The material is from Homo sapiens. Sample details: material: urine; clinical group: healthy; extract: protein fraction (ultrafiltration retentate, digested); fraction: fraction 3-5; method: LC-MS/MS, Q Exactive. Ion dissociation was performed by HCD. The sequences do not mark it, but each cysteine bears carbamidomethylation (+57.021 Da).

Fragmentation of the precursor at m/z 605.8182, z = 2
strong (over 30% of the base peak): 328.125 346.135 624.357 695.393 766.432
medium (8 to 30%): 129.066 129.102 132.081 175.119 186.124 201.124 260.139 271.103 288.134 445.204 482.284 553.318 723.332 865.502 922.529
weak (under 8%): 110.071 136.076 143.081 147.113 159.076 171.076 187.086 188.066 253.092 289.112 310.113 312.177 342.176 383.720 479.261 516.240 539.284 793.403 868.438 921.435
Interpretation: [+43.0058]-GSTGVAAAAGLHR
Confidence: 0.99
Other contenders: n/a
Mods: carbamylation on the N-terminus
Molecular formula: C49H83N19O17
Theoretical neutral mass: 1209.6214 Da
Mass error: +0.3 ppm
Matched intensity: 77%
Bond coverage: 10 of 12
From protein: Alpha-N-acetylglucosaminidase (NAGLU, P54802)
Organism: Homo sapiens
Measured neutral mass: 1209.622 Da
Peak annotations:
y8 766.43
b4-H2O 328.13
b4 346.14
y7 695.39
y6 624.36
b3-H2O 271.10
y10 922.53
y5 553.32
y1 175.12
b5 445.20
y4 482.28
y9 865.50
AG internal 129.07
y2 312.18
b6 516.24
AA internal 143.08
imm. H 110.07
b3 289.11
b2 188.07
y8 2+ 383.72
TG internal 159.08